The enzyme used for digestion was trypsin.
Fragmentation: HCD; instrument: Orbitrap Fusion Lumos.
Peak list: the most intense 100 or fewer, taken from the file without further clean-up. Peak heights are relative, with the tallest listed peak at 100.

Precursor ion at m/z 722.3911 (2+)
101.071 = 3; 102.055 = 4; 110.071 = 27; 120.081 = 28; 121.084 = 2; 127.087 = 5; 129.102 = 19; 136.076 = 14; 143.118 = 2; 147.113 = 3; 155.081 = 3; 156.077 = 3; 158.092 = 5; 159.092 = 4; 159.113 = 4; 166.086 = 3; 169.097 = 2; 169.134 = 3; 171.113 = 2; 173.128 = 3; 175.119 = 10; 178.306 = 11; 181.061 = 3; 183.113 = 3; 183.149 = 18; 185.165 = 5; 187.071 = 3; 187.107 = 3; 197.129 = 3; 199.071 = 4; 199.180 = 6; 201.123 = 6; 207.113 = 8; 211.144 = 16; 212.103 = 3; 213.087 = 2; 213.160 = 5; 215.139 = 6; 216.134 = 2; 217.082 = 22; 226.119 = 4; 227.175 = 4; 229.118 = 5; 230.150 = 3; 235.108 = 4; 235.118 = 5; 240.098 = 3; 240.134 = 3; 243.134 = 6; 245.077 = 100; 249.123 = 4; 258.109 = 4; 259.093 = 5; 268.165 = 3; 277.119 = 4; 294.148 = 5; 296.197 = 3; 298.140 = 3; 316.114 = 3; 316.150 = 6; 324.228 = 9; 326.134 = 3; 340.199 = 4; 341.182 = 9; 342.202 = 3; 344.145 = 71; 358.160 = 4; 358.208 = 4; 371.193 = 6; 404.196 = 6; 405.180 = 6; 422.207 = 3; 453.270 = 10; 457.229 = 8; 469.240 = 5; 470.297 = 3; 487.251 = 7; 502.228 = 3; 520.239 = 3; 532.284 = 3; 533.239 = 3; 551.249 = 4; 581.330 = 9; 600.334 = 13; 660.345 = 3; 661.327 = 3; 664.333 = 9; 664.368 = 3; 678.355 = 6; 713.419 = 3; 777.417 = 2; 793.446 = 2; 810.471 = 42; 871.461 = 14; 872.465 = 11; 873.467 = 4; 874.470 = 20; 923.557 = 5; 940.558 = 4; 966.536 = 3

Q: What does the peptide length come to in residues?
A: Number of residues: 12.

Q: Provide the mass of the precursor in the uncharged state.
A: A neutral mass of 1442.768 Da follows from (m/z − 1.00728) × 2.

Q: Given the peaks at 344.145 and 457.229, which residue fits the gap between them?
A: Here the gap is 113.084, a match for leucine or isoleucine (L/I) with its residue mass of 113.084.

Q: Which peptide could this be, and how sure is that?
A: DEVLIPILEQM(+15.99)K [99%]

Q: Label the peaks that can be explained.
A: 147.113 is y1, 294.148 is y2, 422.207 is y3, 551.249 is y4, 664.333 is y5, 777.417 is y6, 874.470 is y7, 245.077 is b2, 344.145 is b3, 457.229 is b4, 129.102 is y1-H2O, 230.150 is y2-CH4SO, 277.119 is y2-NH3, 358.208 is y3-CH4SO, 404.196 is y3-H2O, 405.180 is y3-NH3, 487.251 is y4-CH4SO, 533.239 is y4-H2O, 600.334 is y5-CH4SO, 713.419 is y6-CH4SO, 810.471 is y7-CH4SO, 923.557 is y8-CH4SO, 326.134 is b3-H2O, 217.082 is a2, 316.150 is a3, 324.228 is internal LIP, 342.202 is internal EVL, 371.193 is internal LEQ, 453.270 is internal PILE, 581.330 is internal PILEQ, 101.071 is immonium Q, 102.055 is immonium E

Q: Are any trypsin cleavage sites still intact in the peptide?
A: The peptide contains none.

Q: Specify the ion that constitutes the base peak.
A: At m/z 245.077: b2, corresponding to the first 2 residues (DE), charge 1+.

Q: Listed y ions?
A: y1, y2, y3, y4, y5, y6 and y7.

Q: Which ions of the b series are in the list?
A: b2, b3 and b4.